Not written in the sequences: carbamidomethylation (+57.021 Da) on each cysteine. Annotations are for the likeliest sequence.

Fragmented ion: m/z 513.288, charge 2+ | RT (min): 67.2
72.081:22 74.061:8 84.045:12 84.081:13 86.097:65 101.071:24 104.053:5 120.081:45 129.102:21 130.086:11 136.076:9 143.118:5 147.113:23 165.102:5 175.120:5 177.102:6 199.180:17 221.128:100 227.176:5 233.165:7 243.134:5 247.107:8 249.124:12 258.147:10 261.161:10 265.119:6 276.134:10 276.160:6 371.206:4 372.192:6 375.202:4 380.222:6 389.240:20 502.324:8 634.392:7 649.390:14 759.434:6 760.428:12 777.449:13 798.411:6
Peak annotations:
mz,ion
74.061,a1
84.045,E-H2O immonium
84.081,K-NH3 immonium
86.097,L/I immonium
101.071,Q immonium
120.081,F immonium
129.102,y1-H2O
130.086,y1-NH3
147.113,y1
199.180,int IL-CO
221.128,a2
227.176,int IL
233.165,int FI-CO
243.134,int LE
249.124,b2
258.147,y2-H2O
261.161,int FI
276.134,int FQ
380.222,y6-H2O(2+)
389.240,y3
502.324,y4
649.390,y5
759.434,y6-H2O
760.428,y6-NH3
777.449,y6
Best hit: TFQFILEK (0.99)
Theoretical neutral mass: 1024.5593 Da
Explained intensity: 82%
Protein: Scavenger receptor class B member 1 (DPMN_097738, A0A9D4LDU4)
Organism: Dreissena polymorpha
Observed mass: 1024.561 Da

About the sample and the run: Sample: Dreissena polymorpha. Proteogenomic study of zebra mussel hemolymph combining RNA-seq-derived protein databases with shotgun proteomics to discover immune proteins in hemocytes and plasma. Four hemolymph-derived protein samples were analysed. The digestion used trypsin. Acquired on Q Exactive.